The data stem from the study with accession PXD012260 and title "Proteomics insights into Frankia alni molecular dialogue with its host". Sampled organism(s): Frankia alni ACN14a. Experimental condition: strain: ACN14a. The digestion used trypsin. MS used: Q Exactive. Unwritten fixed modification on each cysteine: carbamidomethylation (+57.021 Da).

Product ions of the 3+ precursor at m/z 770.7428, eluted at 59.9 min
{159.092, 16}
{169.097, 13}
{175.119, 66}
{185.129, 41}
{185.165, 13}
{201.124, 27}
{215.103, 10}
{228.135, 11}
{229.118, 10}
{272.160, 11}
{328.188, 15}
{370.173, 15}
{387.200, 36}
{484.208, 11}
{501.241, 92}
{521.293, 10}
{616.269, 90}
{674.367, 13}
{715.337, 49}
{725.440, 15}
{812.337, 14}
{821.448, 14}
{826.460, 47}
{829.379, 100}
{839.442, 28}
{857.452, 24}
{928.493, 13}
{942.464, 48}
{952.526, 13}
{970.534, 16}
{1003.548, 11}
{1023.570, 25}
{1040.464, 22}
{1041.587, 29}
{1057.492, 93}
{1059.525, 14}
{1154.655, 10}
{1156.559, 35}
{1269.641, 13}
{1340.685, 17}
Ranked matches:
- LALGTWQSIALVDLNVDNPDR (confidence 99%)
Mods: none | Calculated mass: 2309.2016 Da | Precursor mass error: +2.2 ppm | Bond coverage: 13 of 20 | Protein match: Secondary thiamine-phosphate synthase enzyme (FRAAL5049, Q0RFQ2) | Neutral mass: 2309.207 Da | Residues the ladder does not order: L1-A2, L3-S8, P19-D20
Peak identities: y1 +R at 175.119, y3 +PD at 387.200, y4 +N at 501.241, y5 +D at 616.269, y6 +V at 715.337, y7 +N at 829.379, y8 +L at 942.464, y9 +D at 1057.492, y10 +V at 1156.559, y11 +L at 1269.641, y12 +A at 1340.685, b2 +LA at 185.129, b8 at 857.452, b9 +I at 970.534, b11 +AL at 1154.655, y3-NH3 at 370.173, y9-NH3 at 1040.464, b8-H2O at 839.442, b9-H2O at 952.526, b10-H2O at 1023.570, internal SI at 201.124, internal VD at 215.103, internal LN at 228.135, internal DL at 229.118, internal LGT at 272.160, internal LVD at 328.188, immonium W at 159.092